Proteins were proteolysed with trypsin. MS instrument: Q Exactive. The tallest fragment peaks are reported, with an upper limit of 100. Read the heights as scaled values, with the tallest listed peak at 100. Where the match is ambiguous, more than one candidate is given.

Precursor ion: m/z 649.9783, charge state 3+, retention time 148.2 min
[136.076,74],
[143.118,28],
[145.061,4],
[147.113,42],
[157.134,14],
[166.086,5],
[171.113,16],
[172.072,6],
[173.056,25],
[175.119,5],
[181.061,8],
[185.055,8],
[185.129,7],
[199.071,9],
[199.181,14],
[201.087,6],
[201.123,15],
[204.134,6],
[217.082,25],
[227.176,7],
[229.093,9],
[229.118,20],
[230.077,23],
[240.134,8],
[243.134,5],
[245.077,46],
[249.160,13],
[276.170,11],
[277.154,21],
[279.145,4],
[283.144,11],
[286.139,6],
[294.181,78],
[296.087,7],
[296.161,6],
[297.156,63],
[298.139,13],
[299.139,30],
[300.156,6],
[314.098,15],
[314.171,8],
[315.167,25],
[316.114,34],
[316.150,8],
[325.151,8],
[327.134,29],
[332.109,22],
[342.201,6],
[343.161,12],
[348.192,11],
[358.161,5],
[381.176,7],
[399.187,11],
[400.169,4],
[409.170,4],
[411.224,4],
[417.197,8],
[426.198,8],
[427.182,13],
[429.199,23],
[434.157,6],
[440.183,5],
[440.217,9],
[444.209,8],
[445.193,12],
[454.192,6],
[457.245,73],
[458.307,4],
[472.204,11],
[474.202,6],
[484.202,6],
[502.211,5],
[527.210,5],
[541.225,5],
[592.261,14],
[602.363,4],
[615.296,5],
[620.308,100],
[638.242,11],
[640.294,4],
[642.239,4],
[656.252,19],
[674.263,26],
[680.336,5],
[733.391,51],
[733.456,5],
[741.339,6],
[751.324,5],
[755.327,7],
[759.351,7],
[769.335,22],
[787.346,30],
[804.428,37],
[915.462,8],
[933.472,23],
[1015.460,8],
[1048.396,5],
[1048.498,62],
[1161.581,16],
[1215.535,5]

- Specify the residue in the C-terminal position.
  Lysine, K.

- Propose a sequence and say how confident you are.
  GDGIESDIIDEAIYYFK (99%)

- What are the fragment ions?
  y4 620.308 | y2 294.181 | imm Y 136.076 | y3 457.245 | y8 1048.498 | y5 733.391 | int DE 245.077 | y1 147.113 | y6 804.428 | int DEA 316.114 | int YY-CO 299.139 | b8 787.346 | int YY 327.134 | int GI-CO 143.118 | b7 674.263 | a4 315.167 | int ES 217.082 | b2 173.056 | b3 230.077 | int IDEA 429.199 | y7 933.472 | int ESD 332.109 | b8-H2O 769.335 | y2-NH3 277.154 | int DI 229.118 | b7-H2O 656.252 | y9 1161.581 | int GI 171.113 | int ESD-H2O 314.098 | int DI-CO 201.123 | int AI-CO 157.134 | int II-CO 199.181 | int SDI-H2O 298.139 | int IESD 445.193 | b4 343.161 | y2-H2O 276.170 | b5 472.204 | int AIY 348.192 | y3-NH3 440.217 | int ES-H2O 199.071 | int EAI 314.171 | b4-H2O 325.151 | b10 1015.460 | int SDI 316.150 | a5 444.209 | y7-H2O 915.462 | a8 759.351 | int AI 185.129 | int II 227.176 | int EAI-H2O 296.161 | int YYF 474.202 | int EA 201.087 | b5-H2O 454.192 | int DGI 286.139 | int DII 342.201 | int GIE 300.156 | int IDE 358.161 | b12 1215.535 | b6-H2O 541.225 | int IE 243.134 | a2 145.061

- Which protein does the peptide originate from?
  Actin-related protein 2/3 complex subunit 3 (A0A8C4ELB3), residues 34 to 50.

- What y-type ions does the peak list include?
  y1, y2, y3, y4, y5, y6, y7, y8 and y9.

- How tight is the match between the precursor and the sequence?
  Calculated m/z 649.9789 implies an error of -1.0 ppm.

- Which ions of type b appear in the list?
  b2, b3, b4, b5, b7, b8, b10 and b12.